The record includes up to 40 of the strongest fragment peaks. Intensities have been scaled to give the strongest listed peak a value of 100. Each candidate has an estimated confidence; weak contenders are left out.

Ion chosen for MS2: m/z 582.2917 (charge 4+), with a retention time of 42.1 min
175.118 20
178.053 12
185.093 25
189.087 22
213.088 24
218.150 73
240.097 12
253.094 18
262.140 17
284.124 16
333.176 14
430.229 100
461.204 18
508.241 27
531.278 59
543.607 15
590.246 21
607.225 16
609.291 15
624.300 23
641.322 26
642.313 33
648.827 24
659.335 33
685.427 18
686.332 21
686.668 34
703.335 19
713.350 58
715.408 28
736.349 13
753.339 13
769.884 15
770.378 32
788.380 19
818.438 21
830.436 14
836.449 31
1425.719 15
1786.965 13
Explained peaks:
ion	m/z
int(PS)	185.093
a_2	189.087
int(PD)	213.088
y_2	218.150
int(PDA)	284.124
y_3	333.176
y_4	430.229
int(PSFE)	461.204
b_4	508.241
y_5	531.278
int(PSFEE)	590.246
b_5	609.291
y_6-H2O	641.322
y_6-NH3	642.313
b_11++	648.827
y_6	659.335
b_12++	713.350
b_13++	769.884
y_7-H2O	770.378
y_7	788.380
b_7-H2O	818.438
b_7	836.449
Rank 1: SEKYTKVPSFEELEQTPDAK
ID confidence: confident
Modified residues: none
Molecular formula: C103H160N24O37
Theoretical neutral mass: 2325.1376 Da
Precursor error: +0.0 ppm
Intensity explained: 69%
Backbone bonds with an ion: 11 of 19
Measured neutral mass: 2325.138 Da
Residues whose order the peaks leave open: S1-Y4, K6-V7, P8-E11, A19-K20

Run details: Sample organism: Arabidopsis thaliana. Sample conditions: strain: Col-0; material: seedlings; time: 2 weeks old. Digest: trypsin. Acquired on Q Exactive with HCD.